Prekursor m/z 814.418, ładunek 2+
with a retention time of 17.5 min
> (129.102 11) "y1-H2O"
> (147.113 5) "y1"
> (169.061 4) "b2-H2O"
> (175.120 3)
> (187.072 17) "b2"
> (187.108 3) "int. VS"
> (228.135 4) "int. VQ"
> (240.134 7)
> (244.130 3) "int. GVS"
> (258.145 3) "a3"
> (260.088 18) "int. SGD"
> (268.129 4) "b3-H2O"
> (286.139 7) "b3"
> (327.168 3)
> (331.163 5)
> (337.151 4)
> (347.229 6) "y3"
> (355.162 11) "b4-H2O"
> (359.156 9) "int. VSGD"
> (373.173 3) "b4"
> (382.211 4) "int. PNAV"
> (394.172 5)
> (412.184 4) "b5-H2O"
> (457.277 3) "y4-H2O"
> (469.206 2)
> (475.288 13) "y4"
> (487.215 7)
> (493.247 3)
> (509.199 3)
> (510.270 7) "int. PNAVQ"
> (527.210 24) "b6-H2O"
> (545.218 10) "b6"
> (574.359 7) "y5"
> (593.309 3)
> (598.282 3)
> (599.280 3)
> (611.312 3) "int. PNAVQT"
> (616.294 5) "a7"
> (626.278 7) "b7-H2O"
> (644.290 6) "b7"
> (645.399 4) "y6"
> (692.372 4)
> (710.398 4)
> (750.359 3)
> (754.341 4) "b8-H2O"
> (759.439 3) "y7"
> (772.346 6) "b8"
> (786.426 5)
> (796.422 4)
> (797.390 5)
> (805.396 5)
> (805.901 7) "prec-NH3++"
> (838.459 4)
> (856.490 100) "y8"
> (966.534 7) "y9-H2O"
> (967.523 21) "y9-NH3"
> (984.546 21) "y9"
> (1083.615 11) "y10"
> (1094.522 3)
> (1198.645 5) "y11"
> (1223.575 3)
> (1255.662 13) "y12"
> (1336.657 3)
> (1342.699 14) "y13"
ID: EGVSGDVQPNAVQTVK
Match confidence: 99%
Also possible: none in contention
Calculated monoisotopic mass: 1626.8213 Da
Share of listed intensity explained: 82%
Cleavages seen: 13 of 15
Protein: Sulfatase (Amuc_0953, B2UQQ0)
Protein's organism: Akkermansia muciniphila

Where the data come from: Sampled organism(s): Akkermansia muciniphila ATCC BAA-835. The protease here was trypsin. The instrument in this experiment was Orbitrap Exploris 480; ions were fragmented by HCD.